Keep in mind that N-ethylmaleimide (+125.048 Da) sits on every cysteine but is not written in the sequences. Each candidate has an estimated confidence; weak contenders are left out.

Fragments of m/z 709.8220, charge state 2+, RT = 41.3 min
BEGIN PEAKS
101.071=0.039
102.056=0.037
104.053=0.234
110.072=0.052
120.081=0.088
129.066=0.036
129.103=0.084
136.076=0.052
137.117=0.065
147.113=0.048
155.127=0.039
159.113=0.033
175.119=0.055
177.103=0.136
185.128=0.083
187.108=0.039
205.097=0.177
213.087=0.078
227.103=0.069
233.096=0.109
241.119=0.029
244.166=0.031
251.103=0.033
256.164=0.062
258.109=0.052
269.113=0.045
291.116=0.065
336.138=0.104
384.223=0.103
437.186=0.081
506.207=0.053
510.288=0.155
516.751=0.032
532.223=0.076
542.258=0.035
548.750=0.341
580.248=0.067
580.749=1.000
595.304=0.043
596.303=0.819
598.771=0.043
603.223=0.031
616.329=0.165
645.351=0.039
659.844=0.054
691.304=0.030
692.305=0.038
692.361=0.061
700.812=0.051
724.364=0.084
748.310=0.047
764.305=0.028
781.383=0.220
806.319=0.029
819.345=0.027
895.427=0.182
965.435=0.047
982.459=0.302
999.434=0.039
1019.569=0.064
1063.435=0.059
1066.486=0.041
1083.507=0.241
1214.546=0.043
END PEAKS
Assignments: y1 +R[Label:13C(6)15N(4)] = 185.13, y2 +A = 256.16, y3 +Q = 384.22, y5 +PD = 596.30, y6 +Q = 724.36, y7 +G = 781.38, y8 +N = 895.43, y9 +S = 982.46, y10 +T = 1083.51, y10^2+ = 542.26, y11 +M = 1214.55, b2 +GF = 205.10, b3 +M = 336.14, b4 +T = 437.19, y9-NH3 = 965.44, y10-NH3 = 1066.49, y11-H2O^2+ = 598.77, b5-H2O = 506.21, b8-NH3 = 806.32, a2 = 177.10, parent-H2O^2+ = 700.81, internal PD = 213.09, internal MT = 233.10, imm Q = 101.07, imm M = 104.05, imm F = 120.08
Proposed peptide: GFMTSNGQPDQAR[Label:13C(6)15N(4)]
Posterior probability: 99%
Mods: a heavy SILAC label on R13
Monoisotopic mass: 1417.6284 Da
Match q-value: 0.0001
From protein: Large subunit GTPase 1 homolog (Ns3, Q9W590)
Residues: 469-481
Organism: Drosophila melanogaster
Order taken from the database: G1-F2, P9-D10

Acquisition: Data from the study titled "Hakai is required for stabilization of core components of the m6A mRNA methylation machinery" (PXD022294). Sample source (organism): Drosophila melanogaster. The sample: strain: S2R+; material: cells; silac mix: Hakai knockdown (heavy) vs lacZ control knockdown (light), forward. Protein cleavage by trypsin. Mass spectrometer Q Exactive Plus, fragmentation HCD.